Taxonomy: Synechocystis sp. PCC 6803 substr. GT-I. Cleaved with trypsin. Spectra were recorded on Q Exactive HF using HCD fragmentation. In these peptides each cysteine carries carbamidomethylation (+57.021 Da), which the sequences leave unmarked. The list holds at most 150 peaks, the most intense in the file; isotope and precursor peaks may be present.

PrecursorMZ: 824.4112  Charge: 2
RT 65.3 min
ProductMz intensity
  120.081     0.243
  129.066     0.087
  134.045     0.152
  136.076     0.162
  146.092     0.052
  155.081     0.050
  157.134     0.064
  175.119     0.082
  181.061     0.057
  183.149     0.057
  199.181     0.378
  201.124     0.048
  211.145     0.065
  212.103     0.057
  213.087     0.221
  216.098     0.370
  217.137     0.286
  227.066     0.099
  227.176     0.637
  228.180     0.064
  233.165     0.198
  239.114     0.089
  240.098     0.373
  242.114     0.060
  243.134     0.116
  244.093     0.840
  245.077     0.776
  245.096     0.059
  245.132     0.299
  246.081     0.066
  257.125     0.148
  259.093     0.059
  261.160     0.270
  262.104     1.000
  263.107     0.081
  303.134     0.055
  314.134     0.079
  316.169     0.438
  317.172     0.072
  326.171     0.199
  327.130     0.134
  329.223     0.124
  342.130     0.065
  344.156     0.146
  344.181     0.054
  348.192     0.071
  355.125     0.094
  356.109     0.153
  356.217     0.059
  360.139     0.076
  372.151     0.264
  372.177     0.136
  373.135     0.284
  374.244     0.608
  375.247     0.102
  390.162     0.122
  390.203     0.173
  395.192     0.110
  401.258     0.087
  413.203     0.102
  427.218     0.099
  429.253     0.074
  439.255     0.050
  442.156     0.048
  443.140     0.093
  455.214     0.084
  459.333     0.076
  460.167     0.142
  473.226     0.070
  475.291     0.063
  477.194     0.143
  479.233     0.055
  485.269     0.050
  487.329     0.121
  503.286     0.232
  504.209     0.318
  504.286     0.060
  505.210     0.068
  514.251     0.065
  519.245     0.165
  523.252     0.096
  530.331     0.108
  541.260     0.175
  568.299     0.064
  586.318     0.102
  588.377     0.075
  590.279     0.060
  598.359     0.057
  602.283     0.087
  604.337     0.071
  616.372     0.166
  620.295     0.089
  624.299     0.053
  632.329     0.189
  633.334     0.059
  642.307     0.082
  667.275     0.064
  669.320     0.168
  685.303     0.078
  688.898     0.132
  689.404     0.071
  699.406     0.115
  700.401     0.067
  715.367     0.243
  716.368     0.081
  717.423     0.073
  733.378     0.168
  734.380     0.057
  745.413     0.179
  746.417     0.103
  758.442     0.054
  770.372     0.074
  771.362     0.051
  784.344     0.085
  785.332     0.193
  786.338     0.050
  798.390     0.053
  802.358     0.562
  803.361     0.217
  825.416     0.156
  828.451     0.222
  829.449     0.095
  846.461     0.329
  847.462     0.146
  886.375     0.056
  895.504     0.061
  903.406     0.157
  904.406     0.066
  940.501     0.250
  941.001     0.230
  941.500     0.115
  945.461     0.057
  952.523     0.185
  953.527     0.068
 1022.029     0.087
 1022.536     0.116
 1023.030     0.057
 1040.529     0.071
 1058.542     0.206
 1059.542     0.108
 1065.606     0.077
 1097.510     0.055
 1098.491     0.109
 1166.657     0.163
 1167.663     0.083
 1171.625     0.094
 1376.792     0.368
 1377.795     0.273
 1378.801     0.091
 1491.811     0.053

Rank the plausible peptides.
ILFLEETPDLSQQD, 99%

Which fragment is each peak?
120.081	Imm-F
134.045	y1
199.181	a2
201.124	int(LS)
213.087	int(PD)
216.098	int(SQ)
227.176	b2
228.180	b2 iso1
233.165	int(LF-CO)
243.134	int(LE)
244.093	y2-H2O
245.077	y2-NH3
245.096	y2-H2O iso1
246.081	y2-NH3 iso1
257.125	int(QQ)
259.093	int(EE)
261.160	int(LF)
262.104	y2
263.107	y2 iso1
314.134	int(TPD)
326.171	int(PDL)
342.130	int(EET-H2O)
344.156	int(SQQ)
360.139	int(EET)
372.151	y3-H2O
372.177	int(LEE)
373.135	y3-NH3
374.244	b3
375.247	b3 iso1
390.162	y3
390.203	int(FLE)
413.203	int(PDLS)
427.218	int(TPDL)
459.333	a4
460.167	y4-NH3
473.226	int(LEET)
477.194	y4
487.329	b4
503.286	int(LFLE)
504.286	int(LFLE) iso1
519.245	int(FLEE)
541.260	int(PDLSQ)
588.377	a5
590.279	y5
598.359	b5-H2O
616.372	b5
669.320	int(PDLSQQ)
717.423	a6
745.413	b6
746.417	b6 iso1
784.344	y7-H2O
785.332	y7-NH3
786.338	y7-NH3 iso1
802.358	y7
803.361	y7 iso1
828.451	b7-H2O
829.449	b7-H2O iso1
846.461	b7
847.462	b7 iso1
886.375	y8-NH3
903.406	y8
904.406	y8 iso1
1040.529	b9-H2O
1058.542	b9
1059.542	b9 iso1
1171.625	b10

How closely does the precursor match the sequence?
Since the calculated m/z is 824.4092, the error works out to +2.4 ppm.

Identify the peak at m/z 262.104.
Ion y2 is the peak at m/z 262.104: the last 2 residues (QD), charge 1+.

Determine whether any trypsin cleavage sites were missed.
None present.

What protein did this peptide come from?
Bacterial ferritin (bfrA, P24602), residues 62 to 75.